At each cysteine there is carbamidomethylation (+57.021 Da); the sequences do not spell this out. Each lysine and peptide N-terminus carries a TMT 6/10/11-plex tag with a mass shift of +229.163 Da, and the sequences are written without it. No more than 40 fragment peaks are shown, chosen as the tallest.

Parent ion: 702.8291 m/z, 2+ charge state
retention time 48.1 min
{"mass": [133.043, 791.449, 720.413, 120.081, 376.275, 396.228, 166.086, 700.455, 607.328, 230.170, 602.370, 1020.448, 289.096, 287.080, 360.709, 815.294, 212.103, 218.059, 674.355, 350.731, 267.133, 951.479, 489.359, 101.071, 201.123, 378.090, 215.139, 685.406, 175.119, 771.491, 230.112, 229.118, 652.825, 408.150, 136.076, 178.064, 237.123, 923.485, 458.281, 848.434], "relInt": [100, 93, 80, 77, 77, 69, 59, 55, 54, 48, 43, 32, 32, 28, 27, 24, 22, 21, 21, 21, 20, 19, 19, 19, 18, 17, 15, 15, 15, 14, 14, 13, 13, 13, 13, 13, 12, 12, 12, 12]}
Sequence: TFELACCGAF
Reliability: 0.99
Modifications: only the fixed ones | Calculated mass: 1403.6416 Da | Error: +1.4 ppm | Share of listed intensity explained: 47% | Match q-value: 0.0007 | Neutral mass: 1403.644 Da | Termini: one end was not made by the enzyme | Order not shown by the fragments: T1-E3, C7-G8
Annotated peaks:
120.081 immonium F
133.043 immonium C(cam)
166.086 y1
230.170 whole tag
237.123 y2
289.096 internal-CGA
378.090 internal-CCG
607.328 b3
720.413 b4
791.449 b5
923.485 a6
951.479 b6

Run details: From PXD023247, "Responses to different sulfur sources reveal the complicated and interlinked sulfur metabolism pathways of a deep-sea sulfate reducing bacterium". Sampled organism(s): Oceanidesulfovibrio marinus. Conditions of this sample: run type: fraction series; strain: CS1; material: cells. Proteolysis: trypsin. Data were collected with HCD fragmentation on Q Exactive Plus.